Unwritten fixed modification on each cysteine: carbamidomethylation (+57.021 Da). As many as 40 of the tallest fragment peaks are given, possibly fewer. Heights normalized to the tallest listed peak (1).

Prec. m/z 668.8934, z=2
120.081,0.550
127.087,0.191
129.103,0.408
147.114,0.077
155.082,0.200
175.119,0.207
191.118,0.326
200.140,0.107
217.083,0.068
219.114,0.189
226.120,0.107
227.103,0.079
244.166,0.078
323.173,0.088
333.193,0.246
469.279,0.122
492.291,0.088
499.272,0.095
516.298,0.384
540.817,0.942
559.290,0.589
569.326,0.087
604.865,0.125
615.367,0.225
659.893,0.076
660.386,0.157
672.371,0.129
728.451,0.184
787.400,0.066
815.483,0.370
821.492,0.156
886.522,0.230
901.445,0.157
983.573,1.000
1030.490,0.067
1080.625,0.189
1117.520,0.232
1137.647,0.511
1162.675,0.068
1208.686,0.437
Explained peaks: 175.119 y1 +R, 516.298 y4 +PLM, 615.367 y5 +V, 728.451 y6 +I, 815.483 y7 +S, 886.522 y8 +A, 983.573 y9 +P, 492.291 y9^2, 1080.625 y10 +P, 540.817 y10^2, 1137.647 y11 +G, 569.326 y11^2, 1208.686 y12 +A, 200.140 b2 +KA, 821.492 b9, 1162.675 b12 +PLM, 499.272 y4-17, 659.893 parent-18^2, 660.386 parent-17^2, 127.087 int. GP-28, 155.082 int. GP, 226.120 int. AGP, 323.173 int. AGPP
Candidate: KAGPPASIVPLMR (confidence 99%)
Modified residues: none
Chemical formula: C60H105N17O15S
Precursor mass error: +1.9 ppm
Cleavages seen: 10 of 12
Taxon: Homo sapiens
Measured neutral mass: 1335.772 Da
Residues the ladder does not order: P10-M12

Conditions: Source organism: Homo sapiens. Spectra were acquired by HCD fragmentation.